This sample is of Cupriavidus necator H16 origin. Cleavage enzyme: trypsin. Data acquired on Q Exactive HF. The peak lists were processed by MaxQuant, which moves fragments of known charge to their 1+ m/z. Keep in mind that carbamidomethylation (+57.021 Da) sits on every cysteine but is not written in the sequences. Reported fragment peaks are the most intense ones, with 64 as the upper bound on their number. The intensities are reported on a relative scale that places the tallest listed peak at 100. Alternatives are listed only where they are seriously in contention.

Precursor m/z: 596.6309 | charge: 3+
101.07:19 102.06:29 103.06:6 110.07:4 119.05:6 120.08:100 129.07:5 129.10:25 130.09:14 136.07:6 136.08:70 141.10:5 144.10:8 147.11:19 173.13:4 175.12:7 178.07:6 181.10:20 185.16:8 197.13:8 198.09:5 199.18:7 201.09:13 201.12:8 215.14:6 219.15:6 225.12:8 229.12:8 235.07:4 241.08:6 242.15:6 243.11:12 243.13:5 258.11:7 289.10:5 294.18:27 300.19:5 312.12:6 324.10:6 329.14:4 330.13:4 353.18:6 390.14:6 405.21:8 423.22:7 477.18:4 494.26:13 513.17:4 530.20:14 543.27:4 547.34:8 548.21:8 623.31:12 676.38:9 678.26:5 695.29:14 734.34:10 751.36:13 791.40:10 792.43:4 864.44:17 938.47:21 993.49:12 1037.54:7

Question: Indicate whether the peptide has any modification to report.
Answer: The answer is no.

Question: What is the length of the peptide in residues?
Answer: Residue count: 14.

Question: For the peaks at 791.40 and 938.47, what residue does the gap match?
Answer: It works out to 147.07, which fits phenylalanine (F) (residue mass 147.07).

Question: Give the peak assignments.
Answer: 147.11 y1; 547.34 y4; 676.38 y5; 791.40 y6; 938.47 y7; 1037.54 y8; 324.10 b2; 129.10 y1-H2O; 130.09 y1-NH3; 300.19 SLV internal; 101.07 Q immonium; 102.06 E immonium; 120.08 F immonium; 136.08 Y immonium

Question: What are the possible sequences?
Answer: YCQSLVVFDEFRPK
Conf.: confident

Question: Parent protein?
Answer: Phenylalanine--tRNA ligase beta subunit (pheT, Q0KBY8), residues 750 to 763.